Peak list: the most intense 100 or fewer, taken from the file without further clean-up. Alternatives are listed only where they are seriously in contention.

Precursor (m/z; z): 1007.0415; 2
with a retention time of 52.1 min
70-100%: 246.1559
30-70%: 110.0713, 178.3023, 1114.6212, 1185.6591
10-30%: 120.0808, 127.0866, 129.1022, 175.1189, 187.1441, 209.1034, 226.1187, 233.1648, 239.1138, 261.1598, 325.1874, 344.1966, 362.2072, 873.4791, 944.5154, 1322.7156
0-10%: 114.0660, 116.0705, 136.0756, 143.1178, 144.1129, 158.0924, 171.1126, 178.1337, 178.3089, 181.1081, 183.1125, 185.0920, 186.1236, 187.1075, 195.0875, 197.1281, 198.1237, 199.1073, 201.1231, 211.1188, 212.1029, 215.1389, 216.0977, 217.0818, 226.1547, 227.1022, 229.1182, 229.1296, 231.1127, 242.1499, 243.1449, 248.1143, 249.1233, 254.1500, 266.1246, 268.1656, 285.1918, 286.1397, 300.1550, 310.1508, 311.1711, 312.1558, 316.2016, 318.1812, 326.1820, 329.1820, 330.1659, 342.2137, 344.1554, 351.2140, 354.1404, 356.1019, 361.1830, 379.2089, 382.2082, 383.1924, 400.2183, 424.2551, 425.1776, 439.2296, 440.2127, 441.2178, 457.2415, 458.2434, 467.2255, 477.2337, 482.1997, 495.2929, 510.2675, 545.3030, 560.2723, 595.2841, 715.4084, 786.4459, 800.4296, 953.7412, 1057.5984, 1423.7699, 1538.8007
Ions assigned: imm H 110.0713, imm F 120.0808, int(GL-CO) 143.1178, y1-NH3 158.0924, int(GL) 171.1126, y1 175.1189, int(HA-CO) 181.1081, int(TI-CO) 187.1441, int(TI-H2O) 197.1281, int(ID-CO) 201.1231, int(HA) 209.1034, int(TH-CO) 211.1188, int(TI) 215.1389, int(SAG) 216.0977, int(DT) 217.0818, int(ID) 229.1182, y2-NH3 229.1296, int(FT-H2O) 231.1127, a2 233.1648, int(TH) 239.1138, int(AGL) 242.1499, y2 246.1559, int(FT) 249.1233, b2 261.1598, int(HAG) 266.1246, int(LAD) 300.1550, int(THA) 310.1508, int(TID-H2O) 312.1558, int(GLAS) 329.1820, int(TID) 330.1659, y3-NH3 344.1554, b3-H2O 344.1966, int(DTH) 354.1404, y3 361.1830, b3 362.2072, int(HAGL) 379.2089, int(DTHA) 425.1776, int(IDTH) 467.2255, int(FTID) 477.2337, y5 545.3030, y7 715.4084, y8 786.4459, y9 873.4791, y10 944.5154, y11 1057.5984, y12 1114.6212, y13 1185.6591, y14 1322.7156, y15 1423.7699, y16 1538.8007
Candidates:
* IFTIDTHAGLASAGLLADAR	0.99
Monoisotopic mass: 2012.0691 Da
Share of listed intensity explained: 68%
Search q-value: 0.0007
Species: Scylla paramamosain

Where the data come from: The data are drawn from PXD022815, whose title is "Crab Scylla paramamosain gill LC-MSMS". Species of origin: Scylla paramamosain. For digestion, trypsin was used. Fragmentation: HCD; instrument: Orbitrap Fusion Lumos.